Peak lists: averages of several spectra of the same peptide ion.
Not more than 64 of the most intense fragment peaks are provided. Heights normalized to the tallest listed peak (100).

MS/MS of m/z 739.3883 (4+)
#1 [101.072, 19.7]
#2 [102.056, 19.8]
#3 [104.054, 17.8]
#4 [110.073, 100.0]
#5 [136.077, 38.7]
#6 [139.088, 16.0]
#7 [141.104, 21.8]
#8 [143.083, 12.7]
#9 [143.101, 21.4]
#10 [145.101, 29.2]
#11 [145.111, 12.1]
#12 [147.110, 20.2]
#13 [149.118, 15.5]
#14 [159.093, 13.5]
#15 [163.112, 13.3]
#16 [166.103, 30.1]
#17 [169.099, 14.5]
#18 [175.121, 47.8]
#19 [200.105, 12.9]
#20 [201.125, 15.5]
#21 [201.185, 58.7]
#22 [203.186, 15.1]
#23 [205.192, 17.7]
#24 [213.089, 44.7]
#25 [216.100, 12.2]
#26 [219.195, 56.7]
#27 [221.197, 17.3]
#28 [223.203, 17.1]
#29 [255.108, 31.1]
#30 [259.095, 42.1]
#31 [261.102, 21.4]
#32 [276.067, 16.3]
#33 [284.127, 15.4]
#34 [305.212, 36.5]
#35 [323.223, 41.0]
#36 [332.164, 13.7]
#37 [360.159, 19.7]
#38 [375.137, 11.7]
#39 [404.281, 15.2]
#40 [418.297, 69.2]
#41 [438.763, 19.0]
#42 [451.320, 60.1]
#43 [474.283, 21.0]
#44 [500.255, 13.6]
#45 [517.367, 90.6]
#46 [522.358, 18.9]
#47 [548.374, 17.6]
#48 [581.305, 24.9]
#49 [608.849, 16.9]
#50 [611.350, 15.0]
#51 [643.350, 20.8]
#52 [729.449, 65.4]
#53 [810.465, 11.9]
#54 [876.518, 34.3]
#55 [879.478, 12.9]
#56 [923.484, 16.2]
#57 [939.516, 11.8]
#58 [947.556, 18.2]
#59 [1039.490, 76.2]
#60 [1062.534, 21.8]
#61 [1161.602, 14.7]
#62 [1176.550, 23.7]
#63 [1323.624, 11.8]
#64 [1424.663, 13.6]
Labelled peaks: 175.121 is y1, 1039.490 is y9, 1176.550 is y10, 1323.624 is y11, 1424.663 is y12, 418.297 is b1, 517.367 is b2, 729.449 is b4, 876.518 is b5, 947.556 is b6, 200.105 is int. AAG, 216.100 is int. GAS, 360.159 is int. PDF, 102.056 is imm. E, 110.073 is imm. H, 305.212 is cleaved tag
Ranking:
1. [+304.2054]-IVPDFAAAGASIITFHPEASEHVDR: 0.90
Modifications: an iTRAQ 8-plex tag on the N-terminus; Molecular formula: C126[13C]7H204N35[15N]O40; Cleavages seen: 10 of 24; Taxon: Escherichia coli; Order not fixed by the main ion series: P3-D4, A7-I13, P17-D24

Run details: The biological material was derived from Escherichia coli. Fragmentation by HCD.